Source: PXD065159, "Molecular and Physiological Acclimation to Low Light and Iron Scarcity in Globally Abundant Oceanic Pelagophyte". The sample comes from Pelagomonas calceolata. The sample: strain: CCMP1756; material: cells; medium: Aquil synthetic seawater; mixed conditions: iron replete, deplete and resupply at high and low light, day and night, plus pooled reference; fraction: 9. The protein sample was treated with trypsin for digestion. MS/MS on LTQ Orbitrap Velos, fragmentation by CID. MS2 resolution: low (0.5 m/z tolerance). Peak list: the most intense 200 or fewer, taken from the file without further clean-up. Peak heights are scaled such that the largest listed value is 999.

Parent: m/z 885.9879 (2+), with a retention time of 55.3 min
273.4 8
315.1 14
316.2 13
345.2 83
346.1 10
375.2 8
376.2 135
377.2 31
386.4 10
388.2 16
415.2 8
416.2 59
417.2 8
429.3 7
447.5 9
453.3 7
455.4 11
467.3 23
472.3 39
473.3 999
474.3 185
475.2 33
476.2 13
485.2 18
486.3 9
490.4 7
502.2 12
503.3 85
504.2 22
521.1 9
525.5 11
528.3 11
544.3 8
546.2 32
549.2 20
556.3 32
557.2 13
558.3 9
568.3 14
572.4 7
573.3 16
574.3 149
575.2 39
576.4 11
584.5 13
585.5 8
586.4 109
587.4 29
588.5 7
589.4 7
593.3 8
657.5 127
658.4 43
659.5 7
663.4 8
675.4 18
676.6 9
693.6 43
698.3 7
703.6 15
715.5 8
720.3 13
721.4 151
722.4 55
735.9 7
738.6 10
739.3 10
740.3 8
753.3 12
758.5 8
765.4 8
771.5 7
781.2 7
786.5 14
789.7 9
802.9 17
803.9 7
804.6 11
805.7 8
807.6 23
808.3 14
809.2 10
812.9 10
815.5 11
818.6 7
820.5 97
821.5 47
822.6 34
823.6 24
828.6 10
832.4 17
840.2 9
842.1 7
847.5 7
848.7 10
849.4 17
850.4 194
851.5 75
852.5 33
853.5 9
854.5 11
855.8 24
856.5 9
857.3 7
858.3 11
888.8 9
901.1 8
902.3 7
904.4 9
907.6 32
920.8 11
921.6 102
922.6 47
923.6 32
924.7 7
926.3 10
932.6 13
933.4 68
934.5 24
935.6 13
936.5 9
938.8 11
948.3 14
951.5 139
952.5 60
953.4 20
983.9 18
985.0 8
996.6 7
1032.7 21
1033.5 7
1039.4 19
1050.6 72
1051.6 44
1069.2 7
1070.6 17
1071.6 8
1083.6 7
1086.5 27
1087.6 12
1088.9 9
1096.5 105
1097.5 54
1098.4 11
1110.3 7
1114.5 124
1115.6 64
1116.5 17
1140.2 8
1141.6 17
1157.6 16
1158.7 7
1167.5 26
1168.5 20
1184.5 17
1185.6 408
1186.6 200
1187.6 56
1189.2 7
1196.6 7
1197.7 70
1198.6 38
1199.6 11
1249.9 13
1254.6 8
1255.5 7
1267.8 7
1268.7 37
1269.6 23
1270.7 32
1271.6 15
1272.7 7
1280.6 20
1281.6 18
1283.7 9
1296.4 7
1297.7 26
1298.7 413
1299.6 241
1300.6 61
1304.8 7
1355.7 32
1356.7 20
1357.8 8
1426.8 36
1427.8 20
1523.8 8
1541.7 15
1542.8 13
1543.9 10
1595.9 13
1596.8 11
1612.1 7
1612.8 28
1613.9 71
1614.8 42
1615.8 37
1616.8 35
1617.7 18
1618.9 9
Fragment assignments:
ion	m/z
y2	473.3
b10	1298.7
b9	1185.6
b10 isotope	1299.6
b9 isotope	1186.6
b6	850.4
y2 isotope	474.3
b5	721.4
b4	574.3
b7	951.5
y1	376.2
y4	657.5
b8	1114.5
y3	586.4
b8-18	1096.5
y6	921.6
y5	820.5
b3	503.3
b1	345.2
b6 isotope	851.5
y7	1050.6
y8	1197.7
b7-18	933.4
b8 isotope	1115.6
b7 isotope	952.5
b2	416.2
b5 isotope	722.4
b8-18 isotope	1097.5
y6 isotope	922.6
y5 isotope	821.5
y7 isotope	1051.6
y4 isotope	658.4
b4 isotope	575.2
y8 isotope	1198.6
y9	1268.7
y11	1426.8
b4-18	556.3
a4	546.2
a10	1270.7
y10	1355.7
y1 isotope	377.2
y3 isotope	587.4
a8	1086.5
b9-18	1167.5
b7-18 isotope	934.5
y9 isotope	1269.6
b3 isotope	504.2
y7-18	1032.7
b9-18 isotope	1168.5
y11 isotope	1427.8
y10 isotope	1356.7
b4-18 isotope	557.2
b2 isotope	417.2
y7-18 isotope	1033.5
Rank 1: [TMT6plex]-DASAFETYALPK[TMT6plex] - 99%
Chemical formula: C76[13C]8H129N15[15N]2O24
Theoretical neutral mass: 1769.9605 Da
Explained intensity: 72%
Protein match: 40S ribosomal protein S26 (PECAL_6P02650, A0A8J2SZK1)
Protein positions: 55-66
Taxon: Pelagomonas calceolata
Observed mass: 1769.961 Da